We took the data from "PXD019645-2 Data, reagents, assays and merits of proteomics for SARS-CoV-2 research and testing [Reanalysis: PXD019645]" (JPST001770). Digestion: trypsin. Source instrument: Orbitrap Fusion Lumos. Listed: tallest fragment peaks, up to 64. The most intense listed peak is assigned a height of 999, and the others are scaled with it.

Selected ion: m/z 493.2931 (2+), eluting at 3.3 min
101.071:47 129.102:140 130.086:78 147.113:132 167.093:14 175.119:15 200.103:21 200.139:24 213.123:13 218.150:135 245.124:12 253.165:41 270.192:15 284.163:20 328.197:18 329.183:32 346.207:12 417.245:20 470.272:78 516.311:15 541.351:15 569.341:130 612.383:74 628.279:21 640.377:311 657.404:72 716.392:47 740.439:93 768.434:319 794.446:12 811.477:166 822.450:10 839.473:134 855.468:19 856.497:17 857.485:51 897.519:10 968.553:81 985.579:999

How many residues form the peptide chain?
Length: 9 residues.

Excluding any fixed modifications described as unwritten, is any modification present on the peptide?
No.

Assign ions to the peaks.
m/z 147.113: y_1
m/z 218.150: y_2
m/z 346.207: y_3
m/z 417.245: y_4
m/z 516.311: y_5
m/z 716.392: y_7
m/z 270.192: b_2
m/z 470.272: b_4
m/z 569.341: b_5
m/z 640.377: b_6
m/z 768.434: b_7
m/z 839.473: b_8
m/z 129.102: y_1-H2O
m/z 130.086: y_1-NH3
m/z 200.139: y_2-H2O
m/z 328.197: y_3-H2O
m/z 329.183: y_3-NH3
m/z 855.468: y_8-NH3
m/z 253.165: b_2-NH3
m/z 822.450: b_8-NH3
m/z 612.383: a_6
m/z 740.439: a_7
m/z 811.477: a_8
m/z 985.579: p
m/z 200.103: int. AQ
m/z 101.071: imm(Q)

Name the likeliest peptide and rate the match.
1. LRAEVAQAK, probability 0.99

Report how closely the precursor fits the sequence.
The error is 0.0 ppm, given a calculated m/z of 493.2931.

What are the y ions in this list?
y1, y2, y3, y4, y5 and y7.